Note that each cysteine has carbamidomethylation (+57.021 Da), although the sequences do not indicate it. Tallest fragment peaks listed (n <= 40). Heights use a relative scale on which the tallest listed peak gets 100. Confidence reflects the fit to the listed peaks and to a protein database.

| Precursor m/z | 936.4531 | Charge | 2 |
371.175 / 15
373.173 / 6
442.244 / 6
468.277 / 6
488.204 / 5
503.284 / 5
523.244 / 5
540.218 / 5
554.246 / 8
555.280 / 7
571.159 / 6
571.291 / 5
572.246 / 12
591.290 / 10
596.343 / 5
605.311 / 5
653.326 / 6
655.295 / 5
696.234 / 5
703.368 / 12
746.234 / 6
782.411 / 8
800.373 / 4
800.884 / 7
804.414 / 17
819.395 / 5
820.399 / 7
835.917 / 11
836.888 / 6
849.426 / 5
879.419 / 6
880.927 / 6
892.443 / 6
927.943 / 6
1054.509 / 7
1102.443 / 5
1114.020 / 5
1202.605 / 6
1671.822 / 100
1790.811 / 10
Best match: NSPLCVFYSTLGGTAER 90%
Mods: only the fixed ones
Elemental formula: C81H126N22O27S
Calculated monoisotopic mass: 1870.8883 Da
Intensity explained: 16%
Cleavages seen: 5 of 16
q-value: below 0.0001
Protein match: S-adenosyl-L-methionine-dependent tRNA 4-demethylwyosine synthase (tyw1, O59761)
Protein positions: 88-104
Taxon: Schizosaccharomyces pombe
Order not fixed by the main ion series: S2-C5, V6-F7, Y8-S9, L11-R17
Interpreted peaks: b5 = 572.246; y7 = 703.368; b7-H2O = 800.373; y8 = 804.414; y16²⁺ = 879.419; y10 = 1054.509

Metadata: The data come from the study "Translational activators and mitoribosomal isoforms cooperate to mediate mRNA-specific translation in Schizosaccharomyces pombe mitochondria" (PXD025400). Organism: Schizosaccharomyces pombe 927. The sample: material: mitochondria; extract: anti-cMyc immunoprecipitate. Digestion: trypsin. Measured on timsTOF Pro.